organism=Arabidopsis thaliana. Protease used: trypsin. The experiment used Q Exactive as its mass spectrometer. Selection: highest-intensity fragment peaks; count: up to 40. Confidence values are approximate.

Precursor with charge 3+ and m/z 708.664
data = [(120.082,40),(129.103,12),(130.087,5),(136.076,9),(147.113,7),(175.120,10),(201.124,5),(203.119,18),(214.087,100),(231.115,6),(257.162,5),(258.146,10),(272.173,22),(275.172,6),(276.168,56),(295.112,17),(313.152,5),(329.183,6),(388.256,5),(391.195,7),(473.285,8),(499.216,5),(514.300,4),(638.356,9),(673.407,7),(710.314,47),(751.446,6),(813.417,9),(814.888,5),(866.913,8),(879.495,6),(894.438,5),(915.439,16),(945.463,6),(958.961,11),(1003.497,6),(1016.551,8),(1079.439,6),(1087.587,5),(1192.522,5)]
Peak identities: [(120.082, "immonium F"), (129.103, "y1-H2O"), (130.087, "y1-NH3"), (136.076, "immonium Y"), (147.113, "y1"), (201.124, "internal LS"), (231.115, "b2-CH4SO"), (257.162, "y2-H2O"), (258.146, "y2-NH3"), (275.172, "y2"), (295.112, "b2"), (313.152, "internal PSQ"), (329.183, "internal QLS"), (388.256, "y3"), (499.216, "internal PSQAD"), (638.356, "y5"), (814.888, "y14-NH3^2"), (866.913, "y15^2"), (879.495, "y7"), (915.439, "y16^2"), (1016.551, "y8"), (1087.587, "y9")]
Interpretation: FM[Oxidation]PSQADDEAHQLSYLQK
Estimated probability: 0.99
Mods: oxidation on M2
Theoretical neutral mass: 2122.9630 Da
Explained intensity: 38%
Bond coverage: 9 of 17
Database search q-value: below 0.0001
Observed mass: 2122.970 Da